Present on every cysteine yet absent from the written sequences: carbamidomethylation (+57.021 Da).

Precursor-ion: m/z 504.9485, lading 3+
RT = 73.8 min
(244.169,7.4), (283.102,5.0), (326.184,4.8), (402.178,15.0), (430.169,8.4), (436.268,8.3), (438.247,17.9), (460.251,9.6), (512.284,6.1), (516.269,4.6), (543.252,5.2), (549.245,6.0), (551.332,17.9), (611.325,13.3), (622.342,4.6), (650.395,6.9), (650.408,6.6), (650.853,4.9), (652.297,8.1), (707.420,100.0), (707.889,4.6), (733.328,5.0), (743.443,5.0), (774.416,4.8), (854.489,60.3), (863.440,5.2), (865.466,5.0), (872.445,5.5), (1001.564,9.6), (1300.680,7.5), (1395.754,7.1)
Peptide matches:
1. VIGGANFFGVLGHPK - 99%
PTMs: none; Formula: C72H109N19O17; Mass error: -0.8 ppm; Matched intensity: 65%; Bonds covered: 9 of 14; Peptide ends: one end was not made by the enzyme; Stretches of unproven order: V1-I2, G4-N6, G12-H13, P14-K15
Explained peaks: 244.169 [y2], 438.247 [y4], 551.332 [y5], 650.395 [y6], 707.420 [y7], 854.489 [y8], 1001.564 [y9], 622.342 [y12²⁺], 1300.680 [y13], 650.853 [y13²⁺], 512.284 [b6], 863.440 [b9]

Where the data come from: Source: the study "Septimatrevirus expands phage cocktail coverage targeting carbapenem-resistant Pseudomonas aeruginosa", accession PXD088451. Cleavage enzyme: trypsin. MS used: timsTOF HT.